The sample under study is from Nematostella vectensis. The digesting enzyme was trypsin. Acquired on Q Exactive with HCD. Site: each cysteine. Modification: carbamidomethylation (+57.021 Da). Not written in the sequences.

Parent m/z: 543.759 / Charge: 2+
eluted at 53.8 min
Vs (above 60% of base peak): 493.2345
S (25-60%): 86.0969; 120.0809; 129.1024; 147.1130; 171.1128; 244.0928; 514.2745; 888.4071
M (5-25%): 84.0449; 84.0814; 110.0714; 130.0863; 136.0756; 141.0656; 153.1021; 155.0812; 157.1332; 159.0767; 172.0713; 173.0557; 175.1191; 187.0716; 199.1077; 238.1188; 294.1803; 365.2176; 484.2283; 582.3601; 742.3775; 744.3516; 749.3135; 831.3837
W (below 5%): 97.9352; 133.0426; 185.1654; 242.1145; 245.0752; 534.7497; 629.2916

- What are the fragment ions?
  147.1130  y1 +K
294.1803  y2 +F
365.2176  y3 +A
744.3516  y6 +SYE
831.3837  y7 +S
888.4071  y8 +G
493.2345  y9²⁺ +P
199.1077  b2 +TP
129.1024  y1-H2O
130.0863  y1-NH3
484.2283  y9-H2O²⁺
238.1188  b3-H2O
171.1128  a2
534.7497  precursor-H2O²⁺
155.0812  internal PG
242.1145  internal PGS
84.0449  E-H2O immonium
84.0814  K-NH3 immonium
120.0809  F immonium
136.0756  Y immonium

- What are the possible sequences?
  TPGSSYEAFK (0.99)